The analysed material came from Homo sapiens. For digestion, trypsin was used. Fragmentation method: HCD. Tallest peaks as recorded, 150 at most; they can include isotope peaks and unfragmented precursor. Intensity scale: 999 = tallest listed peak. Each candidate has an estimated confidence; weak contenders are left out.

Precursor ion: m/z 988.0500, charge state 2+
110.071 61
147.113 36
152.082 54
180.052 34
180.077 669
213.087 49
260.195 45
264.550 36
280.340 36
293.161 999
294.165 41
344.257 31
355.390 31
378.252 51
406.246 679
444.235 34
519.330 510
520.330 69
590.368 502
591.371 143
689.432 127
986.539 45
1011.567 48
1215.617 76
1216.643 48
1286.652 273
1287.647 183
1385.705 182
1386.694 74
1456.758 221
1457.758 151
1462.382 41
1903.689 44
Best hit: (+42.01)-HILLAVANDEELNQLLK
Estimated confidence: very high
Modifications: acetylation on the N-terminus
Chemical formula: C88H147N23O28
Mass error: +3.5 ppm
Explained intensity: 90%
Bonds covered: 9 of 16
Observed mass: 1974.085 Da
Order not fixed by the main ion series: N8-L15
Fragment ions: b2 at 293.161 | b3 at 406.246 | b1 at 180.077 | b4 at 519.330 | b5 at 590.368 | y11 at 1286.652 | y13 at 1456.758 | y11 isotope at 1287.647 | y12 at 1385.705 | y13 isotope at 1457.758 | b5 isotope at 591.371 | b6 at 689.432 | y10 at 1215.617 | b4 isotope at 520.330 | immonium H at 110.071 | a1 at 152.082 | a3 at 378.252 | y2 at 260.195 | b2 isotope at 294.165 | y1 at 147.113